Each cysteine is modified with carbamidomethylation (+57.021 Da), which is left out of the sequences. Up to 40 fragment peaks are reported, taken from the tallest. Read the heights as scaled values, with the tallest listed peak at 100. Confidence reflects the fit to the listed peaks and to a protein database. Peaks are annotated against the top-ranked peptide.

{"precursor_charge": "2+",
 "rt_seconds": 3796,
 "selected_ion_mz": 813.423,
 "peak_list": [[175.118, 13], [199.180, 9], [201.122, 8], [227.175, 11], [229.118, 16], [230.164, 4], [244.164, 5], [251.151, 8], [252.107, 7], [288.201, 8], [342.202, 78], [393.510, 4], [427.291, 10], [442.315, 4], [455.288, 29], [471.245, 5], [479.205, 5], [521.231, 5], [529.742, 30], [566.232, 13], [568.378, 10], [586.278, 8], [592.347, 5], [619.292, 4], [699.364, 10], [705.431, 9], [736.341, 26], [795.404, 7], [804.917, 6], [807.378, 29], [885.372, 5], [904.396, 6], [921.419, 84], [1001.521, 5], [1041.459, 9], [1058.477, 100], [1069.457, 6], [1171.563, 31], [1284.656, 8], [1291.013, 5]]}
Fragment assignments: y10 (1058.477), y9 (921.419), b3 (342.202), y11 (1171.563), y10++ (529.742), b4 (455.288), y8 (807.378), y7 (736.341), b2 (229.118), y1 (175.118), y5 (566.232), int IL (227.175), a4 (427.291), b5 (568.378), y13++ (699.364), int IL-CO (199.180), y10-NH3 (1041.459), b6 (705.431), y11++ (586.278), y12 (1284.656), a2 (201.122), int IH (251.151), int HN (252.107), y9-NH3 (904.396), prec-NH3++ (804.917), y4 (479.205), y10-NH3++ (521.231)
Possible peptides:
1. LDILIHNAGISSCGR (confidence 99%)
PTMs: only the fixed ones | Chemical formula: C68H116N22O22S | Explained intensity: 89% | Backbone bonds with an ion: 10 of 14 | Source protein: Dehydrogenase/reductase SDR family member 13 (DHRS13, Q6UX07) | Residues: 116-130 | Taxon: Homo sapiens | Precursor neutral mass: 1624.831 Da

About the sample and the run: Species sampled: Homo sapiens. Conditions of this sample: material: retinal pigment epithelium, organelle-enriched fraction; clinical group: no AMD (Minnesota Grading System stage 1). For digestion, trypsin was used. Source instrument: Orbitrap Fusion Lumos.